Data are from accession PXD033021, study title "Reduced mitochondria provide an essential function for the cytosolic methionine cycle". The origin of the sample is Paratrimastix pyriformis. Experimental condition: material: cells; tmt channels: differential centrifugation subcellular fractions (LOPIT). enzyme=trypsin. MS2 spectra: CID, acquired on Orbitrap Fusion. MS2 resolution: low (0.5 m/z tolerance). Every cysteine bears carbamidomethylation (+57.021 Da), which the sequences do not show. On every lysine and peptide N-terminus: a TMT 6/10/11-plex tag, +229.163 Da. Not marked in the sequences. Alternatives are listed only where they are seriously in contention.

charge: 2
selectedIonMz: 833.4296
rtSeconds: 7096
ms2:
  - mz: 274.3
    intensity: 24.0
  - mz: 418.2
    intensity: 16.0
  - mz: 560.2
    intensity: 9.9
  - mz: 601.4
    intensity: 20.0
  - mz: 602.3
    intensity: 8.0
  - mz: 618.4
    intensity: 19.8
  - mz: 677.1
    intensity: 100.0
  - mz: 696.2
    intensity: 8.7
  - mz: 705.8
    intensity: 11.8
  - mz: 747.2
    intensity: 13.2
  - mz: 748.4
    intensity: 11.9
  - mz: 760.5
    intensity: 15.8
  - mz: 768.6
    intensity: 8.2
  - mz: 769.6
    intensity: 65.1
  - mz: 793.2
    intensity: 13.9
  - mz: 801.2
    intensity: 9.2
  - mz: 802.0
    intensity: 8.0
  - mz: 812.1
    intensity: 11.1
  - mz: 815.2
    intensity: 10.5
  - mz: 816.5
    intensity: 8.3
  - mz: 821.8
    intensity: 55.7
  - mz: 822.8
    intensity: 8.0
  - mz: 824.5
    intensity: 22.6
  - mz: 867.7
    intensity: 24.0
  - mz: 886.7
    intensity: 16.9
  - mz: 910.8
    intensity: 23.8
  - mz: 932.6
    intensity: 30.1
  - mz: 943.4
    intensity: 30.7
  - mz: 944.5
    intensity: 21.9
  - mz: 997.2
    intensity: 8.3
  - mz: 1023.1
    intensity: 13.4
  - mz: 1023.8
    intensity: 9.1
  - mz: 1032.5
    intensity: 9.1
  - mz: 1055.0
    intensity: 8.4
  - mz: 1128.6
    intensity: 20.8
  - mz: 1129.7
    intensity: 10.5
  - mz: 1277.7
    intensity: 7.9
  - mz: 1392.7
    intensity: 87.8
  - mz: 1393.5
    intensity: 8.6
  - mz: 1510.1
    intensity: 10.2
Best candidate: GLCLSLSGMEDVR, 90%
Modifications: only the fixed ones
Calculated mass: 1664.8429 Da
Precursor mass error: +1.1 ppm
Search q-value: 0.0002
Taxon: Paratrimastix pyriformis
Neutral mass: 1664.845 Da
Order taken from the database: G1-C3, L4-S5, S7-E10, V12-R13
Fragment matches:
274.3,y2 +VR
793.2,y7
560.2,b3 +GLC
760.5,b5 +LS
1277.7,b10
1392.7,b11 +D
932.6,a7
824.5,p-H2O^2+